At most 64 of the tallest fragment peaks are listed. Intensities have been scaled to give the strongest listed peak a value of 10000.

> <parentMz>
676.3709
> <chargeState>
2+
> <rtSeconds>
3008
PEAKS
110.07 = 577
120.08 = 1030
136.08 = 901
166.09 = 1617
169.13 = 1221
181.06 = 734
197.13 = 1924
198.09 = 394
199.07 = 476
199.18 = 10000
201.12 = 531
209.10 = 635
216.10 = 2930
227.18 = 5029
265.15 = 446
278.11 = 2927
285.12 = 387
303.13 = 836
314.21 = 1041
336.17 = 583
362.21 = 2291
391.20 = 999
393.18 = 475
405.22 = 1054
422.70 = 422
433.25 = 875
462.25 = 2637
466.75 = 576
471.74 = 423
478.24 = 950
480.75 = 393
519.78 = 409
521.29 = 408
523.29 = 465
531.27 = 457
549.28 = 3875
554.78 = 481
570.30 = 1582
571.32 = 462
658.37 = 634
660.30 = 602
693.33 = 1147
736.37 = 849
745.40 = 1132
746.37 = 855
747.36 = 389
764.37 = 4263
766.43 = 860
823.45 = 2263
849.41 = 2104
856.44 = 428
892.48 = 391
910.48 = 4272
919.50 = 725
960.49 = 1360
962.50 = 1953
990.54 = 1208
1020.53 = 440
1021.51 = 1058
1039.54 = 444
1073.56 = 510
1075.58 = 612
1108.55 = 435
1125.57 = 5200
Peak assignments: 166.09 (y1 +F); 265.15 (y2 +V); 362.21 (y3 +P); 433.25 (y4 +A); 570.30 (y5 +H); 766.43 (y7 +PV); 823.45 (y8 +G); 910.48 (y9 +S); 519.78 (y10 2+ +Q); 1125.57 (y11 +S); 227.18 (b2 +LL); 314.21 (b3 +S); 919.50 (b9); 990.54 (b10 +A); 1020.53 (y10-H2O); 1021.51 (y10-NH3); 554.78 (y11-NH3 2+); 199.18 (a2); 169.13 (int PV-CO); 197.13 (int PV); 198.09 (int SQ-H2O); 201.12 (int LS); 209.10 (int HA); 216.10 (int SQ); 285.12 (int SQS-H2O); 303.13 (int SQS); 405.22 (int PVHA); 110.07 (Imm-H); 120.08 (Imm-F)
Peptide call: LLSQSGPVHAPVF
Confidence: 99%
Molecular formula: C63H98N16O17 | Monoisotopic mass: 1350.7296 Da | Precursor error: -1.7 ppm | Explained intensity: 59% | Protein: Spermatid perinuclear RNA-binding protein (STRBP, Q96SI9) | Organism: Homo sapiens | Neutral mass: 1350.727 Da | Order taken from the database: P7-V8

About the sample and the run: The biological source of the sample is Homo sapiens. Peptides were fragmented with HCD.